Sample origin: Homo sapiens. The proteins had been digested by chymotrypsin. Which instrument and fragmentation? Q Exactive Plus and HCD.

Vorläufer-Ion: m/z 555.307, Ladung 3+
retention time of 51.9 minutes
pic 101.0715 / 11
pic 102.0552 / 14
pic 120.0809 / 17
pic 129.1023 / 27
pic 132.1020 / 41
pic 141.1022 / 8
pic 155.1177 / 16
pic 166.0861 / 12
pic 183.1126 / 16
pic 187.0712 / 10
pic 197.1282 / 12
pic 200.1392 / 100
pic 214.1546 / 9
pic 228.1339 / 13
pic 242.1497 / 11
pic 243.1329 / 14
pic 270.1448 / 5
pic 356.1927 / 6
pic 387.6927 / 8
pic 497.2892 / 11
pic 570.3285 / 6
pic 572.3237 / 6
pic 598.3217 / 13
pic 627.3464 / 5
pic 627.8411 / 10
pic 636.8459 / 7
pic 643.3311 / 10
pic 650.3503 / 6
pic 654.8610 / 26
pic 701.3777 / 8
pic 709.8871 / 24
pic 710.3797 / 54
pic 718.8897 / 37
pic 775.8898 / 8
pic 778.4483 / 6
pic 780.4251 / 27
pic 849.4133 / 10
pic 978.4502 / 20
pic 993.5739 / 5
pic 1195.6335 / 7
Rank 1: NIQLSDSKKKLQDF
Estimated probability: 0.99
Molecular formula: C73H122N20O24
Calculated monoisotopic mass: 1662.8941 Da
Bonds covered: 7 of 13
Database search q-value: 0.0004
Protein: Myosin-11 (MYH11, P35749)
Observed mass: 1662.899 Da
Residues whose order the peaks leave open: N1-I2, S5-D6, S7-K8, K10-D13
Ion assignments: [(166.0861, "y_1+"), (650.3503, "y_5+"), (778.4483, "y_6+"), (993.5739, "y_8+"), (497.2892, "y_8++"), (1195.6335, "y_10+"), (598.3217, "y_10++"), (654.8610, "y_11++"), (718.8897, "y_12++"), (228.1339, "b_2+"), (356.1927, "b_3+"), (709.8871, "y_12-H2O++"), (710.3797, "y_12-NH3++"), (200.1392, "a_2+"), (214.1546, "internal IQ-CO"), (242.1497, "internal IQ"), (101.0715, "immonium Q"), (120.0809, "immonium F")]